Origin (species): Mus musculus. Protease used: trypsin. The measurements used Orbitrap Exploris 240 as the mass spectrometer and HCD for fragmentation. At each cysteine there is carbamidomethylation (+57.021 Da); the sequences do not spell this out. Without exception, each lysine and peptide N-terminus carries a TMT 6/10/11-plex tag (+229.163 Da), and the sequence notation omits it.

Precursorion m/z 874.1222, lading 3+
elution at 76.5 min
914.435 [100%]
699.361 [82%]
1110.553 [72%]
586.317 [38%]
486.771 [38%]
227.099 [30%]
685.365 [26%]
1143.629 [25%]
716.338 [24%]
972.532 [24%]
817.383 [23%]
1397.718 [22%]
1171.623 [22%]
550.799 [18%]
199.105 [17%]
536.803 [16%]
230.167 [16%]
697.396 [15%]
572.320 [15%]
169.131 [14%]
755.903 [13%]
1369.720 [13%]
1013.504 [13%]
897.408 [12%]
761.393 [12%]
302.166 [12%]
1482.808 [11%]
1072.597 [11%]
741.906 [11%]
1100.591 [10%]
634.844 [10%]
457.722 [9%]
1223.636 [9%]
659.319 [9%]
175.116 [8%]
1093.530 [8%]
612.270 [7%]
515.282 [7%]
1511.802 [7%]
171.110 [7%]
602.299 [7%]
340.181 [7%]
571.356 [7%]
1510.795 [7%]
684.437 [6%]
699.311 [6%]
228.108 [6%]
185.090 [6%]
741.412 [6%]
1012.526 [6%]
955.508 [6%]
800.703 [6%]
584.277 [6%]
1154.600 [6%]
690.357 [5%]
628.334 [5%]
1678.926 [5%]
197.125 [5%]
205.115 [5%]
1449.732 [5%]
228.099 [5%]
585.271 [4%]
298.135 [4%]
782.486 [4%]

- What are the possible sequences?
  AMRGIVN(+0.98)GAAPELPVPTGGPMAGAR
Estimated confidence: 95%

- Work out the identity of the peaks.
  y1+	175.116
y6+	602.299
y7+	659.319
y8+	716.338
y9+	817.383
y10+	914.435
y10++	457.722
y11+	1013.504
y12+	1110.553
y13+	1223.636
y15+	1449.732
b7+	972.532
b7++	486.771
b8++	515.282
b9+	1100.591
b9++	550.799
b10+	1171.623
b10++	586.317
b11++	634.844
b12+	1397.718
b12++	699.361
b13+	1510.795
b13++	755.903
y6-NH3+	585.271
y8-NH3+	699.311
y10-NH3+	897.408
y12-NH3+	1093.530
b4-NH3+	628.334
b5-NH3+	741.412
b7-NH3+	955.508
b8-NH3+	1012.526
b10-NH3+	1154.600
b12-H2O++	690.357
a9+	1072.597
a10+	1143.629
a12+	1369.720
a13+	1482.808
internal PV-CO	169.131
internal GI	171.110
internal PV	197.125
internal PT	199.105
internal PE	227.099
internal APE	298.135
internal PEL	340.181
intact tag	230.167
b13+ M+1	1511.802

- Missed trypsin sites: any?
  The count is 1, after R3.

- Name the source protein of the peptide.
  V-type proton ATPase subunit B, brain isoform (Atp6v1b2, P62814), residues 5 to 29.